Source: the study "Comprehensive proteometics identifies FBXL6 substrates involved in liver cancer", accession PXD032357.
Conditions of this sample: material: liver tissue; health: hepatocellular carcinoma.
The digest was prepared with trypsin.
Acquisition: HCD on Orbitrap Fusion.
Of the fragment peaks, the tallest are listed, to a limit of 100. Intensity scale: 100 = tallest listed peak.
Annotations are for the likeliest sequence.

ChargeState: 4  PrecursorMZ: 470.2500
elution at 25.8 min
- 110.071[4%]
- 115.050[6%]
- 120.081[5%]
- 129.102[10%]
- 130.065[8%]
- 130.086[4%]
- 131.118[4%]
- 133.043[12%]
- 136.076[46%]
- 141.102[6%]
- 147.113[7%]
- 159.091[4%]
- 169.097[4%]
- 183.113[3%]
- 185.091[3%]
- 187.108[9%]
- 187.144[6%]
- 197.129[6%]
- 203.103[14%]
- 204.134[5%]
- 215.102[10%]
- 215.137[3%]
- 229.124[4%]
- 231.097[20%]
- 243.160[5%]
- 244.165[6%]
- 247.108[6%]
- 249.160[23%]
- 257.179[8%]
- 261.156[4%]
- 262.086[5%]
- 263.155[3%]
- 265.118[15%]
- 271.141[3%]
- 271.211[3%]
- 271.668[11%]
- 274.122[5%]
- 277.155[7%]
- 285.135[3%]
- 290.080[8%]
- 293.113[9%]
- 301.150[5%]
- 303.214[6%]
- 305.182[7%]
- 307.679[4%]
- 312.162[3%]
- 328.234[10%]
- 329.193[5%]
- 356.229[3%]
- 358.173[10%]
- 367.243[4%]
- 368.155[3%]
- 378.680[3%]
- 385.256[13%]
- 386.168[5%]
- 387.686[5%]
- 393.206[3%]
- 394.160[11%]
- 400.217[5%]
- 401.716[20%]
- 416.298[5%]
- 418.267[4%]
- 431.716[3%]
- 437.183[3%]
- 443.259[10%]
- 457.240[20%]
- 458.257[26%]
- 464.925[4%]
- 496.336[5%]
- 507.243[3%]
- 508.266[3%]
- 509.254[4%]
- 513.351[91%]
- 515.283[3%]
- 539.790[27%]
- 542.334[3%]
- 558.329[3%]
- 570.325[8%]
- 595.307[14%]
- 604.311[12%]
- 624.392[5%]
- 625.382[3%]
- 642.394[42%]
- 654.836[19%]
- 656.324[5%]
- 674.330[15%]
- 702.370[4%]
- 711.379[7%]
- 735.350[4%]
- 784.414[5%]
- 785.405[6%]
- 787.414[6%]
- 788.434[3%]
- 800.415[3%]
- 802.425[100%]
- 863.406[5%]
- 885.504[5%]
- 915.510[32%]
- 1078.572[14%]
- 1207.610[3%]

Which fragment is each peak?
147.11 -> y1; 303.21 -> y2; 416.30 -> y3; 513.35 -> y4; 257.18 -> y4^2; 642.39 -> y5; 802.43 -> y6; 401.72 -> y6^2; 915.51 -> y7; 458.26 -> y7^2; 1078.57 -> y8; 539.79 -> y8^2; 1207.61 -> y9; 604.31 -> y9^2; 654.84 -> y10^2; 711.38 -> y11^2; 215.10 -> b2; 457.24 -> b3; 229.12 -> b3^2; 570.33 -> b4; 800.42 -> b6; 129.10 -> y1-18; 130.09 -> y1-17; 784.41 -> y6-18; 785.41 -> y6-17; 393.21 -> y6-17^2; 595.31 -> y9-18^2; 702.37 -> y11-18^2; 277.16 -> b4-17^2; 187.11 -> a2; 542.33 -> a4; 187.14 -> int(IT-28); 197.13 -> int(IT-18); 203.10 -> int(TE-28); 215.14 -> int(IT); 231.10 -> int(TE); 262.09 -> int(C(+57.02)E-28); 265.12 -> int(EY-28); 274.12 -> int(LC(+57.02)); 290.08 -> int(C(+57.02)E); 293.11 -> int(EY); 328.23 -> int(K(+114.04)I-28); 356.23 -> int(K(+114.04)I); 358.17 -> int(DK(+114.04)); 367.24 -> int(PLR); 394.16 -> int(TEY); 437.18 -> int(YLC(+57.02)); 507.24 -> int(ITEY); 133.04 -> C(cam) immonium; 136.08 -> Y immonium

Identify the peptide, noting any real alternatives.
VDK(+114.04)ITEYLC(+57.02)EPLRK, almost certain, 99%

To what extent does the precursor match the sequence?
The calculated value is m/z 470.2502, and the resulting error is -0.4 ppm.

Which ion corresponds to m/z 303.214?
m/z 303.214 = y2; the last 2 residues (RK), charge 1+.

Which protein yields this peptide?
AP-1 complex subunit beta-1 (Ap1b1, O35643), residues 115 to 128 (other genes whose proteins hold it: 1).